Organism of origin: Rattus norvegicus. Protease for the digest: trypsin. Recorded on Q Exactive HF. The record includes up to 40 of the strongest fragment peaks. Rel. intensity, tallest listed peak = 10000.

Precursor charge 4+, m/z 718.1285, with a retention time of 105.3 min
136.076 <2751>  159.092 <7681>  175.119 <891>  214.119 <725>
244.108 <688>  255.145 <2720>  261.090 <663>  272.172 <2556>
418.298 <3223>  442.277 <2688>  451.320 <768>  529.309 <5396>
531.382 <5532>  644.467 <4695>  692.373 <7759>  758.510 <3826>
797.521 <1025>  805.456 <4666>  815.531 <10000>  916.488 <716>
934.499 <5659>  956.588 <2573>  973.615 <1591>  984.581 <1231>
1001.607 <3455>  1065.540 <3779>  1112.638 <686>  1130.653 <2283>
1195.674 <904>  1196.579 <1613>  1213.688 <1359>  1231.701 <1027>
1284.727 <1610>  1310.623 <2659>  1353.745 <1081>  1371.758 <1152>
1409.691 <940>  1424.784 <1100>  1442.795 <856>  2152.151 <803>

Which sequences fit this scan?
(+304.21)-LLLNGWETASAVNMMELYSGLPR
Posterior probability: 0.99
Could also be: -

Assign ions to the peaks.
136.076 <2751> [imm. Y]  159.092 <7681> [imm. W]  175.119 <891> [y1]  214.119 <725> [VN internal]
244.108 <688> [GW internal]  255.145 <2720> [y2-NH3]  261.090 <663> [ME internal]  272.172 <2556> [y2]
418.298 <3223> [b1]  442.277 <2688> [y4]  451.320 <768> [?]  529.309 <5396> [y5]
531.382 <5532> [b2]  644.467 <4695> [b3]  692.373 <7759> [y6]  758.510 <3826> [b4]
797.521 <1025> [b5-H2O]  805.456 <4666> [y7]  815.531 <10000> [b5]  916.488 <716> [y8-H2O]
934.499 <5659> [y8]  956.588 <2573> [?]  973.615 <1591> [a6]  984.581 <1231> [b6-NH3]
1001.607 <3455> [b6]  1065.540 <3779> [y9]  1112.638 <686> [b7-H2O]  1130.653 <2283> [b7]
1195.674 <904> [?]  1196.579 <1613> [y10]  1213.688 <1359> [b8-H2O]  1231.701 <1027> [b8]
1284.727 <1610> [b9-H2O]  1310.623 <2659> [y11]  1353.745 <1081> [?]  1371.758 <1152> [b10-H2O]
1409.691 <940> [y12]  1424.784 <1100> [?]  1442.795 <856> [b11-H2O]  2152.151 <803> [?]

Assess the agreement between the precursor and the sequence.
theoretical_mz=718.1282; error=+0.4 ppm.

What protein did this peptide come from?
Leucine carboxyl methyltransferase 1 (Lcmt1, Q6P4Z6), residues 266 to 288.

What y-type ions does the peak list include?
y1, y2, y4, y5, y6, y7, y8, y9, y10, y11 and y12.

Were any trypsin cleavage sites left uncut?
No.